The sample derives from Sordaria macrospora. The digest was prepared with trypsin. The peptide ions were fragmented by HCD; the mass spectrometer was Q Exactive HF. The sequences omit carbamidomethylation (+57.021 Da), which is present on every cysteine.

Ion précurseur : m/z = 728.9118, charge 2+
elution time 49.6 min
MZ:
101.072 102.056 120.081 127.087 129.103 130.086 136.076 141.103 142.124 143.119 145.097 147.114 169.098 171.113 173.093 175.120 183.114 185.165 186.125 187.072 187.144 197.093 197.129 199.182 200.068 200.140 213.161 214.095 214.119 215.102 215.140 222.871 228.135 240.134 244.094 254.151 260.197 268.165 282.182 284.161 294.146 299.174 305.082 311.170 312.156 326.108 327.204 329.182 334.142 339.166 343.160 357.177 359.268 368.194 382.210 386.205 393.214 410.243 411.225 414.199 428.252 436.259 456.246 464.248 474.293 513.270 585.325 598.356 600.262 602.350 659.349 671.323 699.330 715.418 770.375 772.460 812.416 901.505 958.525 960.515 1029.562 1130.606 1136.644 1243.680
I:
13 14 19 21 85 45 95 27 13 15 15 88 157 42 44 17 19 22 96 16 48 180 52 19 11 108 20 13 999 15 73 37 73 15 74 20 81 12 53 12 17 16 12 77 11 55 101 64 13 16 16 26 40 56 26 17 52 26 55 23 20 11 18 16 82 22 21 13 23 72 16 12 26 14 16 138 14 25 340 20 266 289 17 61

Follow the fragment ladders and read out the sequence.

From precursor m/z 728.9118 and charge 2+, the neutral mass comes to 1455.809 Da.

y series, read from the C-terminus, beginning at water plus a proton (19.018):
y1 147.114: +128.096 = K
y2 260.197: +113.083 = L/I
y3 359.268: +99.071 = V
y4 474.293: +115.025 = D
y5 602.350: +128.057 = Q
y7 772.460: +170.110 = a gap that may be A + V, or G + L/I (this step gives no order)
y8 901.505: +129.045 = E
y9 958.525: +57.020 = G
y10 1029.562: +71.037 = A
y11 1130.606: +101.044 = T
y12 1243.680: +113.074 = L/I
From the last y ion to the intact peptide (MH+): 213.14 = a gap that may be G + R (this step gives no order)

b series from the N-terminal end, starting value H+ (1.007):
b2 214.119: +213.112 = a gap that may be G + R, or N + V (this step gives no order)
b3 327.204: +113.085 = L/I
b4 428.252: +101.048 = T

Putting the steps together: [213.112 Da]LTAGE[170.110 Da]QDVLK. This is not a full sequence. I and L are not distinguished.

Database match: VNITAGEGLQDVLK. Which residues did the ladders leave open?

VN weighs 213.111, for the gap of 213.112.
GL weighs 170.106, for the gap of 170.110.
Its calculated mass is 1455.793 Da, and the precursor gives 1455.809.

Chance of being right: 0.90
Peak assignments: [(147.114, "y1"), (260.197, "y2"), (359.268, "y3"), (474.293, "y4"), (602.350, "y5"), (772.460, "y7"), (901.505, "y8"), (958.525, "y9"), (1029.562, "y10"), (1130.606, "y11"), (1243.680, "y12"), (214.119, "b2"), (327.204, "b3"), (428.252, "b4"), (129.103, "y1-18"), (130.086, "y1-17"), (585.325, "y5-17"), (197.093, "b2-17"), (410.243, "b4-18"), (411.225, "b4-17"), (186.125, "a2"), (143.119, "int. GL-28"), (145.097, "int. TA-28"), (171.113, "int. GL"), (173.093, "int. TA"), (185.165, "int. VL-28"), (187.072, "int. GE"), (187.144, "int. IT-28"), (197.129, "int. IT-18"), (200.140, "int. NI-28"), (213.161, "int. VL"), (215.102, "int. DV"), (215.140, "int. IT"), (228.135, "int. NI"), (244.094, "int. QD"), (299.174, "int. GLQ"), (311.170, "int. NIT-18"), (329.182, "int. NIT"), (343.160, "int. QDV"), (357.177, "int. LQD"), (414.199, "int. GLQD"), (456.246, "int. LQDV"), (101.072, "Imm-Q"), (102.056, "Imm-E")]